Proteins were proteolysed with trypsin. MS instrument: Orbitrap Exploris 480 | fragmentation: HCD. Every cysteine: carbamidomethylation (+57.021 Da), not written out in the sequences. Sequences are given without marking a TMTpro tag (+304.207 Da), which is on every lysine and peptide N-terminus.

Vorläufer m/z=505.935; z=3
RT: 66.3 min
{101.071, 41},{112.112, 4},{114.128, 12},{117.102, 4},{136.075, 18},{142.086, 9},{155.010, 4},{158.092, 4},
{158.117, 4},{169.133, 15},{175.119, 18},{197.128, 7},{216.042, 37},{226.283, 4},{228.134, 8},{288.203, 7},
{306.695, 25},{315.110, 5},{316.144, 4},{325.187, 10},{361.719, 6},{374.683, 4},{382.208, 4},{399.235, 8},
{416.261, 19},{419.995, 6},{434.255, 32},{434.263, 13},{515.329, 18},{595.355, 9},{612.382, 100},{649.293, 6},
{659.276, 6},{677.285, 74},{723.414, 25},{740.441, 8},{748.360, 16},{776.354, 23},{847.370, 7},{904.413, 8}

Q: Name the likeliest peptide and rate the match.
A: EY(+79.97)VQPVQLR - very high

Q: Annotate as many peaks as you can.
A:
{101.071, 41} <Imm-Q>,{112.112, 4} <unknown>,{114.128, 12} <unknown>,{117.102, 4} <unknown>,{136.075, 18} <Imm-Y>,{142.086, 9} <unknown>,{155.010, 4} <unknown>,{158.092, 4} <y1-NH3>,
{158.117, 4} <unknown>,{169.133, 15} <int(PV-CO)>,{175.119, 18} <y1>,{197.128, 7} <int(PV)>,{216.042, 37} <Imm-Y(ph)>,{226.283, 4} <unknown>,{228.134, 8} <int(VQ)>,{288.203, 7} <y2>,
{306.695, 25} <y5++>,{315.110, 5} <unknown>,{316.144, 4} <unknown>,{325.187, 10} <int(VQP)>,{361.719, 6} <unknown>,{374.683, 4} <unknown>,{382.208, 4} <unknown>,{399.235, 8} <y3-NH3>,
{416.261, 19} <y3>,{419.995, 6} <unknown>,{434.255, 32} <b1>,{434.263, 13} <unknown>,{515.329, 18} <y4>,{595.355, 9} <y5-NH3>,{612.382, 100} <y5>,{649.293, 6} <a2>,
{659.276, 6} <b2-H2O>,{677.285, 74} <b2>,{723.414, 25} <y6-NH3>,{740.441, 8} <y6>,{748.360, 16} <a3>,{776.354, 23} <b3>,{847.370, 7} <unknown>,{904.413, 8} <b4>

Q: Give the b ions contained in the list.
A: b1, b2, b3 and b4.

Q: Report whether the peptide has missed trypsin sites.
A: No.

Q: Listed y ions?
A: y1, y2, y3, y4, y5 and y6.